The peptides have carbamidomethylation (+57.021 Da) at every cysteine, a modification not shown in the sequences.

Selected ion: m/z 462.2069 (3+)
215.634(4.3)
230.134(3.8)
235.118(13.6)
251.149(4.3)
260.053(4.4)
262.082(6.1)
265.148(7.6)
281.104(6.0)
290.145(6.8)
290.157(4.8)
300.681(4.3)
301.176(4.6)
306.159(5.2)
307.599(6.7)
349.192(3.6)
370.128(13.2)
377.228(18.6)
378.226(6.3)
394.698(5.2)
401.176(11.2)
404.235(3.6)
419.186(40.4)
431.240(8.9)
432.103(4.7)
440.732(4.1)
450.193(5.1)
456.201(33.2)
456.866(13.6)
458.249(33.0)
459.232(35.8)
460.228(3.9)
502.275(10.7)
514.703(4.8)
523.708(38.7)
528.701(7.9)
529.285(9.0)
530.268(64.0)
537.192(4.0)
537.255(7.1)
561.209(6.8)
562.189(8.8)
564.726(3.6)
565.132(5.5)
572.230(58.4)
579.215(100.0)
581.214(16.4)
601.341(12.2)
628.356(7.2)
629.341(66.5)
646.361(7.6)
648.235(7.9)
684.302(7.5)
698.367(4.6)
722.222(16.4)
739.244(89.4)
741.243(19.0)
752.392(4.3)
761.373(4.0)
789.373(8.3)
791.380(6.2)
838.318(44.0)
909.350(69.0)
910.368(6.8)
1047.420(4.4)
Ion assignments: y2 290.145 | y3 419.186 | y4 579.215 | y5 739.244 | y5++ 370.128 | y6 838.318 | y7 909.350 | y8++ 523.708 | y9++ 572.230 | b6 646.361 | y3-H2O 401.176 | y4-H2O 561.209 | y4-NH3 562.189 | y4-H2O++ 281.104 | y5-NH3 722.222 | y8-H2O++ 514.703 | b4-H2O 458.249 | b4-NH3 459.232 | b5-H2O 529.285 | b5-NH3 530.268 | b5-H2O++ 265.148 | b6-H2O 628.356 | b6-NH3 629.341 | b7-NH3 789.373 | b7-H2O++ 394.698 | p-H2O+++ 456.201 | internal PH 235.118 | internal CCED 565.132
Candidate: QLPHAVCCEDR (99%)
Elemental formula: C55H89N19O19S2
Mass error: -2.5 ppm
Bond coverage: 8 of 10
Source protein: Progranulin (GRN, P28799)
Location: 468-478
Observed mass: 1383.599 Da
Cleavage: one end was not made by the enzyme
Order taken from the database: Q1-L2, D10-R11

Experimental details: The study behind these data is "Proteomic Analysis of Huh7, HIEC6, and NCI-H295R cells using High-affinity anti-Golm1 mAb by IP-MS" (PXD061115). Species of origin: Homo sapiens. Recorded for this sample: strain: NCI-H295R; treatment: control IgG pull-down; extract: immunoprecipitation. The enzyme used for digestion was trypsin. Instrument for these spectra: Bruker Daltonics timsTOF series.